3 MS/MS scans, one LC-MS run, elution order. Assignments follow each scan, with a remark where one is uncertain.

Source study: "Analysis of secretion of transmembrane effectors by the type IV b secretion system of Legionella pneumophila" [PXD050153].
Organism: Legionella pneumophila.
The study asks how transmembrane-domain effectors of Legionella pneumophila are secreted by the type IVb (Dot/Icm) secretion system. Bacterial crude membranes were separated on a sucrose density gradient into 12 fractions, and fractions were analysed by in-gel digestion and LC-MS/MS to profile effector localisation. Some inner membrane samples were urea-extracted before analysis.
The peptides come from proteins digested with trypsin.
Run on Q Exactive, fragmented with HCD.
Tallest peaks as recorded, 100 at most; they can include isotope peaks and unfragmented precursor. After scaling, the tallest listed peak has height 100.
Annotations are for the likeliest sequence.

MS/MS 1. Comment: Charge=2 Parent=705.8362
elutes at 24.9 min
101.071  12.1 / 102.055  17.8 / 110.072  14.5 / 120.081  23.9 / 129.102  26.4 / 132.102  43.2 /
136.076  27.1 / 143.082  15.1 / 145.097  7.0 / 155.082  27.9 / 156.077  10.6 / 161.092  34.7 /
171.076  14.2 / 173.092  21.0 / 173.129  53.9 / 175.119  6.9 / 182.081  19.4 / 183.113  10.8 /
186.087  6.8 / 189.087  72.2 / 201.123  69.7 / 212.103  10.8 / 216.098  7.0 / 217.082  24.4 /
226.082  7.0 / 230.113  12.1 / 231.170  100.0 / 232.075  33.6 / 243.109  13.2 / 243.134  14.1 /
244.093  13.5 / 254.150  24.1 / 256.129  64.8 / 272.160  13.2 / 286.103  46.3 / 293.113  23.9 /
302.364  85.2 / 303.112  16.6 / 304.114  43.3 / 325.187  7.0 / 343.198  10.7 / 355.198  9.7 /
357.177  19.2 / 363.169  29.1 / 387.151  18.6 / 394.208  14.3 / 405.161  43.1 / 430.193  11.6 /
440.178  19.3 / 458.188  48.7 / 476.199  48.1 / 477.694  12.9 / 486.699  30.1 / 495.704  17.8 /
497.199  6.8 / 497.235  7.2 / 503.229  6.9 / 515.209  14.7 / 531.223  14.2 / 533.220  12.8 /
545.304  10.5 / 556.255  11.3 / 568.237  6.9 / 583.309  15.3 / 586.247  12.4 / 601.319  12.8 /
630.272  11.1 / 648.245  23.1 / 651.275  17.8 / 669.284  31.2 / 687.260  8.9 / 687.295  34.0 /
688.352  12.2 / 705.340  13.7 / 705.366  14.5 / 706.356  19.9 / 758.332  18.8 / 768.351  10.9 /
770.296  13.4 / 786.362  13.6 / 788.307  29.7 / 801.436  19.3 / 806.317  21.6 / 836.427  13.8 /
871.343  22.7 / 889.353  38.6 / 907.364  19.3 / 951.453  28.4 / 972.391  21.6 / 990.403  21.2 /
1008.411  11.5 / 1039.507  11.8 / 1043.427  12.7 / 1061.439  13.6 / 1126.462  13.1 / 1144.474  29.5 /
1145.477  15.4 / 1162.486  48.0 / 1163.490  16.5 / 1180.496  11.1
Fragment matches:
132.10  y1 +L
231.17  y2 +V
189.09  b2 +TS
304.11  b3 +D
405.16  b4 +T
476.20  b5 +A
533.22  b6 +G
648.25  b7 +D
806.32  b9 +GT
907.36  b10 +T
1008.41  b11 +T
1180.50  b13 +AT
171.08  b2-H2O
286.10  b3-H2O
387.15  b4-H2O
458.19  b5-H2O
515.21  b6-H2O
687.26  b8-H2O
788.31  b9-H2O
889.35  b10-H2O
990.40  b11-H2O
1061.44  b12-H2O
1162.49  b13-H2O
161.09  a2
212.10  internal-TAG-H2O
230.11  internal-TAG
244.09  internal-AGD
254.15  internal-ATV-H2O
272.16  internal-ATV
1163.49  b13-H2O+i
Sequence: TSDTAGDGTTTATVL
Est. probability: 99%
Close rivals: -
Precursor error: +4.0 ppm
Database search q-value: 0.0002
Order taken from the database: T1-S2, G8-T9, A12-T13

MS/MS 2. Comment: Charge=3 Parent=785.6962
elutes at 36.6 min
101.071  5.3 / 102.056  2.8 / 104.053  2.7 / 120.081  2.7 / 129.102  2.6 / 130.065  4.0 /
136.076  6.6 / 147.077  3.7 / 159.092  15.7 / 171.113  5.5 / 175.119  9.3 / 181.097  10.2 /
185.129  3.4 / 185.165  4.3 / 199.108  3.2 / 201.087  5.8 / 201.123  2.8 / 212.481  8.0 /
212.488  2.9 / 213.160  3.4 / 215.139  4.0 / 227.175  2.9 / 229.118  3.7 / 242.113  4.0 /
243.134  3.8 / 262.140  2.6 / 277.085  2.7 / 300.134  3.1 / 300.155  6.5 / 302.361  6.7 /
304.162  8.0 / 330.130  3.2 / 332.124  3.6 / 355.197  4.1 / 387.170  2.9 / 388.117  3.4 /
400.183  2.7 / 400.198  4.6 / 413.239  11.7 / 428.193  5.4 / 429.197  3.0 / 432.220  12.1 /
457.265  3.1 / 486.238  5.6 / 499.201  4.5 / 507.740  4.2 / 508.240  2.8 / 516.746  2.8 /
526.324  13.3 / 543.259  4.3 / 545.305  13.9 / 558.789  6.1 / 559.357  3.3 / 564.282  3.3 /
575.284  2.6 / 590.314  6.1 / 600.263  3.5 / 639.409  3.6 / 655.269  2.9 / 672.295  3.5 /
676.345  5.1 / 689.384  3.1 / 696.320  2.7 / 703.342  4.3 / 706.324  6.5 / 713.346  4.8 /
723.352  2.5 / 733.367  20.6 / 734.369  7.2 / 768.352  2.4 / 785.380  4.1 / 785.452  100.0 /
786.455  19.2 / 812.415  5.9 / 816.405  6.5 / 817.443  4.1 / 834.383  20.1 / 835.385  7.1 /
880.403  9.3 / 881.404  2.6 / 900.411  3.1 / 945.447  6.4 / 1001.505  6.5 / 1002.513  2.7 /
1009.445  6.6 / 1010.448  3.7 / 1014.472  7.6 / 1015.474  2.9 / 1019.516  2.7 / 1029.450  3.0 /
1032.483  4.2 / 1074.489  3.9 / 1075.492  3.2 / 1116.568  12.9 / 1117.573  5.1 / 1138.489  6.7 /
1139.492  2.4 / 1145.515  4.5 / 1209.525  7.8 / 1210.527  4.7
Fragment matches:
175.12  y1 +R
304.16  y2 +E
432.22  y3 +Q
545.31  y4 +L
676.35  y5 +M
733.37  y6 +G
880.40  y7 +M[Oxidation]
1009.45  y8 +E
1138.49  y9 +E
1209.53  y10 +A
387.17  b4
486.24  b5 +V
543.26  b6 +G
706.32  b7 +Y
834.38  b8 +Q
1032.48  b10 +PT
816.41  y7-CH4SO
945.45  y8-CH4SO
1074.49  y9-CH4SO
1014.47  b10-H2O
330.13  internal-AEE
355.20  internal-PSAV
575.28  internal-PSAVGY
101.07  imm Q
102.06  imm E
104.05  imm M
136.08  imm Y
734.37  y6+i
835.39  b8+i
881.40  y7+i
1010.45  y8+i
1015.47  b10-H2O+i
1075.49  y9-CH4SO+i
1139.49  y9+i
1210.53  y10+i
Sequence: MPSAVGYQPTLAEEM[Oxidation]GMLQER as its M+1 isotope
Est. probability: 90%
Close rivals: -
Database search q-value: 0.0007
Protein's organism: Legionella pneumophila
Order taken from the database: M1-A4, P9-T10

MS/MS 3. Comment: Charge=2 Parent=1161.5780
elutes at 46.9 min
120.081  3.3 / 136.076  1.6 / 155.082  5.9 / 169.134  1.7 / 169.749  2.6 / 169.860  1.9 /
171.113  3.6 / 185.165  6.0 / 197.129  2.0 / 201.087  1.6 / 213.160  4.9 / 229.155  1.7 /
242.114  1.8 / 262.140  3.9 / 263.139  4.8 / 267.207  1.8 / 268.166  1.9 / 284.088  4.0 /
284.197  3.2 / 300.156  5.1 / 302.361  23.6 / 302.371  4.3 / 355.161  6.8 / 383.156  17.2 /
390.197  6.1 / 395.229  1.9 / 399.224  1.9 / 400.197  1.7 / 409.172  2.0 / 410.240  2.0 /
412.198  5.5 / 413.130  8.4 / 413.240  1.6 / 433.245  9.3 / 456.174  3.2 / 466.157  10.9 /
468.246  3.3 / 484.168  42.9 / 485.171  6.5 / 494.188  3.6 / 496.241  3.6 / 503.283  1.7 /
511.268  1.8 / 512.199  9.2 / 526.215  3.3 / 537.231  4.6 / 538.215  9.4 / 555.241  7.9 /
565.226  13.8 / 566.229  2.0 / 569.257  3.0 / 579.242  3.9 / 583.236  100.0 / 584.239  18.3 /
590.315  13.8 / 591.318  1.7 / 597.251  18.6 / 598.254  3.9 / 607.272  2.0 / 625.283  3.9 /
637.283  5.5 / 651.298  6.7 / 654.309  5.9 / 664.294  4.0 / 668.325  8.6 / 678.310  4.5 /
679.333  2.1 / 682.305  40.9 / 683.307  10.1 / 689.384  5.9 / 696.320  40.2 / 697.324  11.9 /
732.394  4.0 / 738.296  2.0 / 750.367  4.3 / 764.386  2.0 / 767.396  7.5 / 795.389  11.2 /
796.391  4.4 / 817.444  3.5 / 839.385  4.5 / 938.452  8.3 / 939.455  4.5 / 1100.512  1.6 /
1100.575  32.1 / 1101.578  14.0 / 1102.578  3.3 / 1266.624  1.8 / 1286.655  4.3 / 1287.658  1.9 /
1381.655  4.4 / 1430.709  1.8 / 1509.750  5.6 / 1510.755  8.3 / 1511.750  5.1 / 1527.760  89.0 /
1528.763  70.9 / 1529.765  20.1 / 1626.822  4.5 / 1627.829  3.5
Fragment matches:
262.14  y2 +DK
390.20  y3 +Q
503.28  y4 +L
590.32  y5 +S
689.38  y6 +V
817.44  y7 +Q
1100.58  y9 +PW
1286.66  y10 +W
1430.71  y12 +GS
1527.76  y13 +P
764.39  y13^2
1626.82  y14 +V
213.16  b2 +IV
496.24  b5 +N[Ammonia-loss]GE
625.28  b6 +E
696.32  b7 +A
795.39  b8 +V
1509.75  y13-H2O
607.27  b6-H2O
678.31  b7-H2O
185.17  a2
468.25  a5
668.33  a7
767.40  a8
242.11  internal-PGS
268.17  internal-AVP
284.09  internal-N[Ammonia-loss]GE
300.16  internal-EAV
383.16  internal-VN[Ammonia-loss]GE
412.20  internal-PWQ
413.13  internal-N[Ammonia-loss]GEE
511.27  internal-PWQV
591.32  y5+i
697.32  b7+i
796.39  b8+i
1101.58  y9+i
1102.58  y9+2i
1287.66  y10+i
1510.76  y13-H2O+i
1511.75  y13-H2O+2i
1528.76  y13+i
1529.77  y13+2i
1627.83  y14+i
Sequence: IVN[Ammonia-loss]GEEAVPGSWPWQVSLQDK
Est. probability: 70%
Close rivals: -